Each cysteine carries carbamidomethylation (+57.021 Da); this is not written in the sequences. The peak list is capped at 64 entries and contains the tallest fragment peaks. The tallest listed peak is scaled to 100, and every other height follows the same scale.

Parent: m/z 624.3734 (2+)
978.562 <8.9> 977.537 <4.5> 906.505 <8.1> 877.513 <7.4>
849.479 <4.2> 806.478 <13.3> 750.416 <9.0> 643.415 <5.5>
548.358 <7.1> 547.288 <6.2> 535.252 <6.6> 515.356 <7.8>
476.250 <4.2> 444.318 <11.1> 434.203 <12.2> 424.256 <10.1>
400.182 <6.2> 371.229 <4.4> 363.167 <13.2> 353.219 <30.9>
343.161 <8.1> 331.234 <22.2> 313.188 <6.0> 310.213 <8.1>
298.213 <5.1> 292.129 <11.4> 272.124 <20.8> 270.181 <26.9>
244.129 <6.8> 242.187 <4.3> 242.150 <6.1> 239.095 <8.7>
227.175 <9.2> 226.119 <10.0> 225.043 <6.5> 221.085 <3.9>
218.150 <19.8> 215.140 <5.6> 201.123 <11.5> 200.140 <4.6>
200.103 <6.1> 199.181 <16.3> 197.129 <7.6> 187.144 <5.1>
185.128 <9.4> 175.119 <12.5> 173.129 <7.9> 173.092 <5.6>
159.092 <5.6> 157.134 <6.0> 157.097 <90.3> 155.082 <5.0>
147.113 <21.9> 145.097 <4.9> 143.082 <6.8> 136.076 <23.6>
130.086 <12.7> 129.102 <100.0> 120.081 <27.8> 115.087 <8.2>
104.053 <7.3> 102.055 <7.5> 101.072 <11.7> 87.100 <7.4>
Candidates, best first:
1) (carb)-LLTAYQAILAK 90%
Mods: carbamylation on the N-terminus
Formula: C58H98N14O16
Theoretical neutral mass: 1246.7285 Da
Backbone bonds with an ion: 10 of 10
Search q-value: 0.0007
Precursor neutral mass: 1246.732 Da
Assigned peaks:
Imm-Q	101.07
a1	129.10
y1-NH3	130.09
Imm-Y	136.08
int TA-CO	145.10
y1	147.11
int TA-H2O	155.08
b1	157.10
int AI-CO	157.13
int TA	173.09
int AI	185.13
int LT-CO	187.14
int LT-H2O	197.13
int IL-CO	199.18
int QA	200.10
y2-H2O	200.14
y2-NH3	201.12
int LT	215.14
y2	218.15
int IL	227.18
a2	242.19
b2	270.18
int YQ	292.13
int AIL	298.21
int QAI	313.19
y3	331.23
b3-H2O	353.22
int AYQ	363.17
b3	371.23
b4-H2O	424.26
int AYQA	434.20
y4	444.32
int YQAI	476.25
y5	515.36
y6	643.42
y7	806.48
y8	877.51
y9	978.56

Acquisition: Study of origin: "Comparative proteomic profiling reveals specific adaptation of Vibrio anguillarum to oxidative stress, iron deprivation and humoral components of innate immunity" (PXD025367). The specimen is from Vibrio anguillarum. The digestion used trypsin. MS/MS on Q Exactive, fragmentation by HCD.